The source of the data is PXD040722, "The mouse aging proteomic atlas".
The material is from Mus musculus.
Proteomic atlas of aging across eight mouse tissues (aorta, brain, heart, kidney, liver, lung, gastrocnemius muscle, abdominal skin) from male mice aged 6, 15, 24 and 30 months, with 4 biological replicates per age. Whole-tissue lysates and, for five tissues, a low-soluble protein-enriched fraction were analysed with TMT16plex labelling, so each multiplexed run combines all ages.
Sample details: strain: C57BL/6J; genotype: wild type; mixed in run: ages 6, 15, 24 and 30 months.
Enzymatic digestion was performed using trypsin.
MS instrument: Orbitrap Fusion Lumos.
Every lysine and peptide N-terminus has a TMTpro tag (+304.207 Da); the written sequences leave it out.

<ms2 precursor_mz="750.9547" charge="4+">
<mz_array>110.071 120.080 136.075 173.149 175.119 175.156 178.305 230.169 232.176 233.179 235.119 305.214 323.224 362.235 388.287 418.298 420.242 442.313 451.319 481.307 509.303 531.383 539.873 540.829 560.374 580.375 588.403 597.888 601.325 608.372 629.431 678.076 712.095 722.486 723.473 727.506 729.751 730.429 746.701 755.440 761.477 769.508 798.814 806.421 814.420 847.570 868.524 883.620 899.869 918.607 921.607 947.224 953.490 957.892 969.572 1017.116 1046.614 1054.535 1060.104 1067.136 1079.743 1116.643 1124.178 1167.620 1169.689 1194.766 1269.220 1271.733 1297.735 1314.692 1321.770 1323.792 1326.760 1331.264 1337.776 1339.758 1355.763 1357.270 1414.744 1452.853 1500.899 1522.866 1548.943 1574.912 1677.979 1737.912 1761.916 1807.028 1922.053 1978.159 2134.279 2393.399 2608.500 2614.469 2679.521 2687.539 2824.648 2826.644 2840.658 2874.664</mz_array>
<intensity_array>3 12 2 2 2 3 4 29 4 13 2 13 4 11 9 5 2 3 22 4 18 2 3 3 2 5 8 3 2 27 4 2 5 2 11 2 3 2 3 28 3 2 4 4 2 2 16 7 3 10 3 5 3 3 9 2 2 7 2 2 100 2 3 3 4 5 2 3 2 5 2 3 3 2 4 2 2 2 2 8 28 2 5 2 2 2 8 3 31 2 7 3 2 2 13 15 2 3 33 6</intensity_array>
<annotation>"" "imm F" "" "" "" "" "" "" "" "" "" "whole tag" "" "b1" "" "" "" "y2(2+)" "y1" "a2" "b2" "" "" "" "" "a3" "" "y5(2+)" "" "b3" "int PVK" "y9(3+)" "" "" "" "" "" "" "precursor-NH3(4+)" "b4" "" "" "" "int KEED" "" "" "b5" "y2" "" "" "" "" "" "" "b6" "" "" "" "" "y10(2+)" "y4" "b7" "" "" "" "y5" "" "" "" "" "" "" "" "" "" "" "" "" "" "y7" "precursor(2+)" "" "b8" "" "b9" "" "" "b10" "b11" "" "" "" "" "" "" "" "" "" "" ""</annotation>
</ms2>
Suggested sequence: GFVFITFKEEDPVKK, 99%
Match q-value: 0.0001
Protein: Heterogeneous nuclear ribonucleoprotein A/B (Hnrnpab, Q99020)
Measured neutral mass: 2999.790 Da